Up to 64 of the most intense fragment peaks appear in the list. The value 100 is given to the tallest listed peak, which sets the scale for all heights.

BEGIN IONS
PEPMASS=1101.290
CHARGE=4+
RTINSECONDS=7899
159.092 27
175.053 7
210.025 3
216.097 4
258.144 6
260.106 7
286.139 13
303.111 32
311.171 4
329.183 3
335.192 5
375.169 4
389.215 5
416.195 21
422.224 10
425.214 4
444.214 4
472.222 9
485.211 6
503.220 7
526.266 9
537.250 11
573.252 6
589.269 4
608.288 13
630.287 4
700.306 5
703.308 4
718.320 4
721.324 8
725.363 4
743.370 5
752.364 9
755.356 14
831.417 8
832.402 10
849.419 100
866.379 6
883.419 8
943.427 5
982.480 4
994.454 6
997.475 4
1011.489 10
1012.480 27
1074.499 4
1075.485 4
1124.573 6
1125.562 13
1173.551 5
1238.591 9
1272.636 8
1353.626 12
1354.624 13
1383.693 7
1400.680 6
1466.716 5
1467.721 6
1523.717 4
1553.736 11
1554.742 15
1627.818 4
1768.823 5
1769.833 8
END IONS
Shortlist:
1) DGIWTGLITC[Carbamidomethyl]LKPC[Carbamidomethyl]TVDEQLMNTQNIQFLYPPEHQNK: probable
Modifications: carbamidomethylation on C10 and carbamidomethylation on C14 | Chemical formula: C194H301N51O60S3 | Calculated mass: 4401.1232 Da | Cleavages seen: 13 of 36 | Protein match: Complement factor H (cfhl5, A0ABM3CBB4) | Position in protein: 338-374 | Protein's organism: Salmo salar | Observed mass: 4401.131 Da
Fragment ions:
159.092 → W immonium
216.097 → int(NT)
258.144 → a3
286.139 → b3
375.169 → int(ITC[Carbamidomethyl])
389.215 → y3
425.214 → y7++
472.222 → b4
526.266 → y4
589.269 → int(PPEHQ)
630.287 → b6
725.363 → b7-H2O
743.370 → b7
752.364 → y6
831.417 → y7-H2O
832.402 → y7-NH3
849.419 → y7
1012.480 → y8
1125.562 → y9
1272.636 → y10
1400.680 → y11
1627.818 → y13

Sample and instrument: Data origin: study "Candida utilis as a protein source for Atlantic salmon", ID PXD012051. The sample originates from Salmo salar. Recorded for this sample: material: blood plasma. enzyme=trypsin. Analysis was carried out on Q Exactive.